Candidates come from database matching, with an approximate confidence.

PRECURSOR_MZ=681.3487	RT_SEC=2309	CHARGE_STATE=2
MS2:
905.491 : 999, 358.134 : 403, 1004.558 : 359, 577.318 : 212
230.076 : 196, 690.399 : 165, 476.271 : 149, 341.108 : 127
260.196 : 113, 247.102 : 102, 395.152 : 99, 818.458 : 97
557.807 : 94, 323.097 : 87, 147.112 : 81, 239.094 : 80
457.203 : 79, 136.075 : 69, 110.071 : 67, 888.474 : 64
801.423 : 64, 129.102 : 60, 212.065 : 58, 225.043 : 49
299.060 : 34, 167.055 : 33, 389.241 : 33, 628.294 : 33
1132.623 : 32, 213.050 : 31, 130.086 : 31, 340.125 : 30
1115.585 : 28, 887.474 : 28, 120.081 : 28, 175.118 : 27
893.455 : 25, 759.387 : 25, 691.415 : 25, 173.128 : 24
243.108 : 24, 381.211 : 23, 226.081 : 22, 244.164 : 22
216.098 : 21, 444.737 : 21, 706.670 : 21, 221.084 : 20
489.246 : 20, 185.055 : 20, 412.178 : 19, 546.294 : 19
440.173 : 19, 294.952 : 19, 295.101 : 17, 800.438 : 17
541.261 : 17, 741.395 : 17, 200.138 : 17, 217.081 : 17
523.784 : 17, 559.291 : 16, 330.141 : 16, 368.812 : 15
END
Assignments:
- 147.11: y1
- 260.20: y2
- 389.24: y3
- 476.27: y4
- 577.32: y5
- 690.40: y6
- 818.46: y7
- 905.49: y8
- 1004.56: y9
- 1132.62: y10
- 230.08: b2
- 358.13: b3
- 457.20: b4
- 129.10: y1-H2O
- 130.09: y1-NH3
- 887.47: y8-H2O
- 444.74: y8-NH3(2+)
- 1115.59: y10-NH3
- 557.81: y10-H2O(2+)
- 212.07: b2-H2O
- 213.05: b2-NH3
- 340.13: b3-H2O
- 341.11: b3-NH3
- 440.17: b4-NH3
- 330.14: a3
- 216.10: internal SQ
- 217.08: internal SE
- 243.11: internal NQ
Rank 1: DNQVSQLTSELK
Confidence: very strong, 99%
Intensity explained: 73%
Bonds covered: 10 of 11
Residues whose order the peaks leave open: D1-N2

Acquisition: Source organism: Homo sapiens. Fragmentation | HCD.